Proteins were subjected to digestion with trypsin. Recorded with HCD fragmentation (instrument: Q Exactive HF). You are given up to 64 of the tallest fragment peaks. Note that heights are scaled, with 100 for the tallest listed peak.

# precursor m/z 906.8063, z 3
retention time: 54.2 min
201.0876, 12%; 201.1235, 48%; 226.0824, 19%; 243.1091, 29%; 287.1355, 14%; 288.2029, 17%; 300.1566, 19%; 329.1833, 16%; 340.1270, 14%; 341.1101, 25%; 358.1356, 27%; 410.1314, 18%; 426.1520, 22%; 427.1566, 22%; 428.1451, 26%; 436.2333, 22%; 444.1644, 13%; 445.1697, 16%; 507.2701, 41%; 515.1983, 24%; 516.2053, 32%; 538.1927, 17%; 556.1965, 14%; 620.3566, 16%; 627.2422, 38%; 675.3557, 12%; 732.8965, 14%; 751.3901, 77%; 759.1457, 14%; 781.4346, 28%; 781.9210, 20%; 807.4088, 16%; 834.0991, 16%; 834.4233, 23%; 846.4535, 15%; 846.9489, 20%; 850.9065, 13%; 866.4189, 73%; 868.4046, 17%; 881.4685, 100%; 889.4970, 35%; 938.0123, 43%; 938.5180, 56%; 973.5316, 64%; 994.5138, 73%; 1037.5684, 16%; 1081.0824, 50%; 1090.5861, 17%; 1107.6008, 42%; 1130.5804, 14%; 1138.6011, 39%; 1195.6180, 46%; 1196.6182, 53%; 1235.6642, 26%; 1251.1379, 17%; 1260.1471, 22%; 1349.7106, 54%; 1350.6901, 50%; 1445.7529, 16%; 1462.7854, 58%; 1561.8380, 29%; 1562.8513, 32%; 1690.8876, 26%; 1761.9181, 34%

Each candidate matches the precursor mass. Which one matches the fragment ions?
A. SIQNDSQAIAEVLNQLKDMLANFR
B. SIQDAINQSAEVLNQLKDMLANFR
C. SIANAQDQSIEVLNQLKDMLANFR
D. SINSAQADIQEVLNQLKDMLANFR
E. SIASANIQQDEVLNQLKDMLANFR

Candidate A.

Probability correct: 0.99
Peak annotations:
201.0876: internal AE
201.1235: b2
243.1091: internal QN
287.1355: internal SQA
300.1566: internal AEV
329.1833: b3
358.1356: internal QND
436.2333: y3
445.1697: internal QNDS
507.2701: y4
620.3566: y5
675.3557: y11²⁺
751.3901: y6
781.4346: y13²⁺
866.4189: y7
881.4685: y15²⁺
938.0123: y16²⁺
938.5180: y16²⁺ M+1
973.5316: y17²⁺
994.5138: y8
1037.5684: y18²⁺
1081.0824: y19²⁺
1090.5861: y9-NH3
1107.6008: y9
1138.6011: y20²⁺
1195.6180: y21²⁺
1235.6642: y10
1251.1379: y22-NH3²⁺
1349.7106: y11
1445.7529: y12-NH3
1462.7854: y12
1561.8380: y13
1562.8513: y13 M+1
1690.8876: y14
1761.9181: y15